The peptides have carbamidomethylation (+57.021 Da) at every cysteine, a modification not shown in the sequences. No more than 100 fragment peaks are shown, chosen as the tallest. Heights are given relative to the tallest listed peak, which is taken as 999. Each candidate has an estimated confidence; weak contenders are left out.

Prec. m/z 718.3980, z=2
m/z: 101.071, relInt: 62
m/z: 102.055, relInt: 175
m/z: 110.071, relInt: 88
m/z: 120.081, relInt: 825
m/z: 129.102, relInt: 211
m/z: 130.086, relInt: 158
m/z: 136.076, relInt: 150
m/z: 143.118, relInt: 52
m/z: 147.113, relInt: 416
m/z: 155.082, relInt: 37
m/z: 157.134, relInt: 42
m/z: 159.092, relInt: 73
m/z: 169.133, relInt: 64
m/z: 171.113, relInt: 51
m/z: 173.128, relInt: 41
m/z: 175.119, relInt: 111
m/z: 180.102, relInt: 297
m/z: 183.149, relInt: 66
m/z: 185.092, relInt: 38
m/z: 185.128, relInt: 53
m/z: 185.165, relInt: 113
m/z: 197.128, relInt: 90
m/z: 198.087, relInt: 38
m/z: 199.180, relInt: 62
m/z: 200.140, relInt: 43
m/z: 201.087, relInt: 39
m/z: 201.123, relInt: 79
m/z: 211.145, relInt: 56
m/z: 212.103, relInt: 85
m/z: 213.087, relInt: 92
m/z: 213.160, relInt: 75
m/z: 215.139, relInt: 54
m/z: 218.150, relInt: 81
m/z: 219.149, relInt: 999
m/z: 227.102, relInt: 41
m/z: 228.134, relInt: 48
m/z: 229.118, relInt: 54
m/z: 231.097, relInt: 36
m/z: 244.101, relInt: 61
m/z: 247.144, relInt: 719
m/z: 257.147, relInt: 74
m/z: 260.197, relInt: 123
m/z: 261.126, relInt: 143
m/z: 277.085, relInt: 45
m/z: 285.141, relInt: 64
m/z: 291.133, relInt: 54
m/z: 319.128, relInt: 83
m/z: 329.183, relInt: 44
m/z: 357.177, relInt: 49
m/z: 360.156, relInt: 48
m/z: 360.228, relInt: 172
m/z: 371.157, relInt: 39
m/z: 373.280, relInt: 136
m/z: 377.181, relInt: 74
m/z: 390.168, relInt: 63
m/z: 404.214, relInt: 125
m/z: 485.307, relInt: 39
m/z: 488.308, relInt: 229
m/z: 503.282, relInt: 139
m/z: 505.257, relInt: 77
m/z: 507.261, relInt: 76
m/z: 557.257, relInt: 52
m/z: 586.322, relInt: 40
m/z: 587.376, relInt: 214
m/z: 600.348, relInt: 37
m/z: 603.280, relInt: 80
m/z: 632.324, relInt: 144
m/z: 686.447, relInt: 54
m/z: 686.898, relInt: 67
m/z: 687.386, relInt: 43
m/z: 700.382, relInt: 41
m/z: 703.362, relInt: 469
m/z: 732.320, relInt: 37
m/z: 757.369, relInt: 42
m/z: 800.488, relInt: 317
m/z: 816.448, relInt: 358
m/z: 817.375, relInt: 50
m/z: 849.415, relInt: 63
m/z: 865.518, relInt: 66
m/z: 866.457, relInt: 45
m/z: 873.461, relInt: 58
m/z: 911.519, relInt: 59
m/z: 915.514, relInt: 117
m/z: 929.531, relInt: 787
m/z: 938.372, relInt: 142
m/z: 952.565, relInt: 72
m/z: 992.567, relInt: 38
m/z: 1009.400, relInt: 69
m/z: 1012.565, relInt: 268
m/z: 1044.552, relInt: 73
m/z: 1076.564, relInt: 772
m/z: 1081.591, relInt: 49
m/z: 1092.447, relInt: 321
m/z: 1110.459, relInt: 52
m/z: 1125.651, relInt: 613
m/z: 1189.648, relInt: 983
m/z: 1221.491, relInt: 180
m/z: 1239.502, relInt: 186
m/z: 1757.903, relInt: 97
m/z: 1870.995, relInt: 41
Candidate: FVLM[+15.9949]ENVVDLIK - 99%
Modified residues: oxidation on M4; Chemical formula: C66H110N14O19S; Theoretical neutral mass: 1434.7792 Da; Bonds covered: 10 of 11; Residues the ladder does not order: F1-V2
Matched peaks: 102.055 [immonium E] | 120.081 [immonium F] | 129.102 [y1-18] | 130.086 [y1-17] | 147.113 [y1] | 185.165 [int VL-28] | 201.123 [int DL-28] | 213.160 [int VL] | 219.149 [a2] | 229.118 [int DL] | 247.144 [b2] | 260.197 [y2] | 261.126 [int LM[+15.9949]] | 277.085 [int M[+15.9949]E] | 360.228 [b3] | 373.280 [y3] | 390.168 [int LM[+15.9949]E] | 488.308 [y4] | 507.261 [b4] | 586.322 [y10-18^2+] | 587.376 [y5] | 686.447 [y6] | 800.488 [y7] | 849.415 [b7] | 911.519 [y8-18] | 929.531 [y8] | 1012.565 [y9-64] | 1076.564 [y9] | 1125.651 [y10-64] | 1189.648 [y10]

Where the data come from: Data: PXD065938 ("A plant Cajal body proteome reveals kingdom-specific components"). Sample species: Nicotiana benthamiana. Proteolysis: trypsin. Charge deconvolution was applied to those fragments whose charge was readable.